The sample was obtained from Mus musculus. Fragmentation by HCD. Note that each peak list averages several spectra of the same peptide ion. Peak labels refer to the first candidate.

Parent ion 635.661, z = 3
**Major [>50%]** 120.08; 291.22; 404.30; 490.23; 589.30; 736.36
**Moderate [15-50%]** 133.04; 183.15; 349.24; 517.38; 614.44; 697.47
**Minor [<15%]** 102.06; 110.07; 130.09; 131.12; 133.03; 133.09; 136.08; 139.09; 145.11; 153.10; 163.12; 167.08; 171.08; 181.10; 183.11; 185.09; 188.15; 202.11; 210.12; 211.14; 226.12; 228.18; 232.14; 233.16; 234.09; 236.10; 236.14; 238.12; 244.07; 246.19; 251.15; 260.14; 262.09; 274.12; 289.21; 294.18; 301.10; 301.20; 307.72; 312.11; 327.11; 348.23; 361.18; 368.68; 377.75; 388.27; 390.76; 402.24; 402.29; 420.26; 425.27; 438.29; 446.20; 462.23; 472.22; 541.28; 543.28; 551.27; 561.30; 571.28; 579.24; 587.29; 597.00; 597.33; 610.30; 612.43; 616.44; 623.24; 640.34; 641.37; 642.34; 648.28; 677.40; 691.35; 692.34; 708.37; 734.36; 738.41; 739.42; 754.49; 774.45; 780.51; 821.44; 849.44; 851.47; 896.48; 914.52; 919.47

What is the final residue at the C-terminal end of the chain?
K, lysine.

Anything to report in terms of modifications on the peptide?
Yes, the peptide carries an iTRAQ 4-plex tag on the N-terminus, carbamidomethylation on C7, phosphorylation on T9 and an iTRAQ 4-plex tag on K13.

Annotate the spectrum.
102.06 imm E, 120.08 imm F, 133.04 imm C(cam), 145.11 intact tag, 183.15 PL-CO internal, 211.14 PL internal, 232.14 a1+, 234.09 C[Carbamidomethyl]T-CO internal, 244.07 C[Carbamidomethyl]T-H2O internal, 260.14 b1+, 262.09 C[Carbamidomethyl]T internal, 274.12 IC[Carbamidomethyl] internal, 291.22 y1+, 307.72 y4++, 349.24 y5-H3PO4++, 361.18 b2+, 404.30 y2+, 462.23 a3+, 472.22 b3-H2O+, 490.23 b3+, 517.38 y3+, 561.30 a4+, 571.28 b4-H2O+, 589.30 b4+, 614.44 y4+, 697.47 y5-H3PO4+, 708.37 a5+, 736.36 b5+, 849.44 b6+

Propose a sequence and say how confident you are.
[iTRAQ4plex]-DTEVFIC[Carbamidomethyl]TT[Phospho]PLLK[iTRAQ4plex] (confidence 95%)